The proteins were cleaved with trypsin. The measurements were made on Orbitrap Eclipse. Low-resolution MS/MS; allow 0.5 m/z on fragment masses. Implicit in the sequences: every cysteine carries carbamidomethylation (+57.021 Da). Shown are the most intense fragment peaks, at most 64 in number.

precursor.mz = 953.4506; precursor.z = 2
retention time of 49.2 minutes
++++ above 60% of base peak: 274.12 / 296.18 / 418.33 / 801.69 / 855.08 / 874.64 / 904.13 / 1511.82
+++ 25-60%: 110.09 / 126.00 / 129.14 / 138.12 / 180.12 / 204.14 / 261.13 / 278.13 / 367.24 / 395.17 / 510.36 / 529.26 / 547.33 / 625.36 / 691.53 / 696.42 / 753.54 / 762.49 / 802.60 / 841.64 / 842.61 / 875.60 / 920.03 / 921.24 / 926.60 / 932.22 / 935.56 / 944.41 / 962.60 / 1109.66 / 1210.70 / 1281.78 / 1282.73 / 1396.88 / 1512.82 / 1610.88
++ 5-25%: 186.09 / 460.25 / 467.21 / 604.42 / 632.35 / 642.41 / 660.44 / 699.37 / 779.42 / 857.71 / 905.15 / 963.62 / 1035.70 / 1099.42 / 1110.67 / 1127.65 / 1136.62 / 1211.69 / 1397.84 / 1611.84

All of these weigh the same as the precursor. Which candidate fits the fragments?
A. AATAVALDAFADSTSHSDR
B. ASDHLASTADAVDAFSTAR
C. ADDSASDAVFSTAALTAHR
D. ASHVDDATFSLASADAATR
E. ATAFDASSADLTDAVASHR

Which one? D, ASHVDDATFSLASADAATR. The number of matched b and y ions is 1 for A, 3 for B, 3 for C, 19 for D and 0 for E.

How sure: 99%
What each peak is: 110.09: imm. H | 278.13: b3-H2O | 296.18: b3 | 367.24: a4 | 395.17: b4 | 418.33: y4 | 510.36: b5 | 604.42: y6 | 625.36: b6 | 691.53: y7 | 696.42: b7 | 762.49: y8 | 779.42: b8-H2O | 874.64: y17 2+ | 875.60: y9 | 926.60: b9-H2O | 944.41: parent-H2O 2+ | 962.60: y10 | 963.62: y10 M+1 | 1109.66: y11 | 1110.67: y11 M+1 | 1210.70: y12 | 1211.69: y12 M+1 | 1281.78: y13 | 1282.73: y13 M+1 | 1396.88: y14 | 1397.84: y14 M+1 | 1511.82: y15 | 1512.82: y15 M+1 | 1610.88: y16 | 1611.84: y16 M+1